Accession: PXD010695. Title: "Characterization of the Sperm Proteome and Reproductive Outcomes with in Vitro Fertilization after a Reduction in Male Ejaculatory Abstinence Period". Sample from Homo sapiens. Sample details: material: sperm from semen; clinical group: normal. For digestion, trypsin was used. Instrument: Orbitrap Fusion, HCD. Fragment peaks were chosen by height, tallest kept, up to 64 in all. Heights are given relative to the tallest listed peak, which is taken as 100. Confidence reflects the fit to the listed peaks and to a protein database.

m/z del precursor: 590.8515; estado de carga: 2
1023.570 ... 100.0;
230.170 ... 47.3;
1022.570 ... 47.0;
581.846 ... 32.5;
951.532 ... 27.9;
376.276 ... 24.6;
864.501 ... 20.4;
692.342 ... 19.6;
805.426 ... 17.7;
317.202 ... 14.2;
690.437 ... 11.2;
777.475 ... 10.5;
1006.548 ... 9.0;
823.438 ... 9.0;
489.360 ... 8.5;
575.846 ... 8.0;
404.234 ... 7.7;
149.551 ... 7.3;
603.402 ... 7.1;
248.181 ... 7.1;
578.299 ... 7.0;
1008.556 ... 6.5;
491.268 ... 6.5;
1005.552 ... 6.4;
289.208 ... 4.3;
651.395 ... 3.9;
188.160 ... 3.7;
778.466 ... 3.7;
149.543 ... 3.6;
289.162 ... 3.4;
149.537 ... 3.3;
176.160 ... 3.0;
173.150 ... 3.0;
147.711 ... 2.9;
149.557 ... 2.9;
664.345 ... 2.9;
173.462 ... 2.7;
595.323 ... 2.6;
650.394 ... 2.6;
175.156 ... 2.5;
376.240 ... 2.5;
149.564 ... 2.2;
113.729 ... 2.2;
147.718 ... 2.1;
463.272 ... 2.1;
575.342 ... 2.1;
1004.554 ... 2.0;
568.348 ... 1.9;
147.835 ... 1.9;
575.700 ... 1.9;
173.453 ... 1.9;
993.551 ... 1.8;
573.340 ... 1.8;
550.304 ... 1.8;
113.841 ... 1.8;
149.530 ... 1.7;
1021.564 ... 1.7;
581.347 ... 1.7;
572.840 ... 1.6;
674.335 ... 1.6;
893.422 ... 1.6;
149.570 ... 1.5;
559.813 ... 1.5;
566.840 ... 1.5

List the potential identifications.
(+229.16)-SSSSNLK(+229.16)
Reliability: 99%

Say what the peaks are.
230.17 [whole tag], 289.21 [a1], 317.20 [b1], 376.24 [a2], 376.28 [y1], 404.23 [b2], 463.27 [a3], 489.36 [y2], 491.27 [b3], 550.30 [a4], 578.30 [b4], 581.85 [precursor-18^2+], 603.40 [y3], 664.35 [a5], 674.34 [b5-18], 690.44 [y4], 692.34 [b5], 777.48 [y5], 805.43 [b6], 864.50 [y6]